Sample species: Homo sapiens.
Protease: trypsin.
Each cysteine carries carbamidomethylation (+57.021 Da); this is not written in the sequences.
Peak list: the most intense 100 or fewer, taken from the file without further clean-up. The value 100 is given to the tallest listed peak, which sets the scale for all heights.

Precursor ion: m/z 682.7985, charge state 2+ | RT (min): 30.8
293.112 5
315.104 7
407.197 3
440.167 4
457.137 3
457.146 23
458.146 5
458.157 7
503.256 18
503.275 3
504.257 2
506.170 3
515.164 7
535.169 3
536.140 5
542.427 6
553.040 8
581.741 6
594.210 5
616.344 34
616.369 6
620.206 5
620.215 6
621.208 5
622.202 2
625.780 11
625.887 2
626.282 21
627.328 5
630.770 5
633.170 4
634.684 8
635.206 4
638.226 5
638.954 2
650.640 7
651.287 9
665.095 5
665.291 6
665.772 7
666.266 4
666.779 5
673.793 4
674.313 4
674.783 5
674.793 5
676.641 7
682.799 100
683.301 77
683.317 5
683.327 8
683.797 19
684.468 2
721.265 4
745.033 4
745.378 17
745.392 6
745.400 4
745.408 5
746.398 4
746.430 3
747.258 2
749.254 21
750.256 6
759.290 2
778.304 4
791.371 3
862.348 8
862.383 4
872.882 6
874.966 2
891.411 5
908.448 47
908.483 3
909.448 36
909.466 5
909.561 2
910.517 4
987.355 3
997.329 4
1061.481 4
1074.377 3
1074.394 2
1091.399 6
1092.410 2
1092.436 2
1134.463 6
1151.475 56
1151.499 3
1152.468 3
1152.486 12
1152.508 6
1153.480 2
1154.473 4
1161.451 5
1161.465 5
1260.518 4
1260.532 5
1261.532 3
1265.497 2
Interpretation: NVY(ph)YELNDVR
Probability correct: 99%
Mods: phosphorylation on Y3
Molecular formula: C57H86N15O22P
Monoisotopic mass: 1363.5809 Da
Precursor error: +1.1 ppm
Share of listed intensity explained: 62%
Bonds covered: 7 of 9
From protein: Sickle tail protein homolog (KIAA1217, Q5T5P2)
Residues: 242-251
Measured neutral mass: 1363.582 Da
Residues the ladder does not order: N7-D8, V9-R10
Peak identities: precursor^2 at 682.799, precursor^2 iso1 at 683.301, y8 at 1151.475, y7 at 908.448, y7 iso1 at 909.448, y5 at 616.344, b3 at 457.146, b5 at 749.254, precursor^2 iso2 at 683.797, y4 at 503.256, y6 at 745.378, y8 iso1 at 1152.486, y9^2 at 625.780, b6 at 862.348, b4 at 620.215, b5 iso1 at 750.256, y8-NH3 at 1134.463, b8 at 1091.399, b3 iso1 at 458.146, int YE at 293.112, y7-NH3 at 891.411, int Y(ph)YE at 536.140, precursor-H2O^2 at 673.793, int VY(ph)YE at 635.206, int VY(ph)Y at 506.170, b8-NH3 at 1074.377, y8 iso1 at 1152.468, y4 iso1 at 504.257, y8 iso2 at 1153.480, b8 iso1 at 1092.410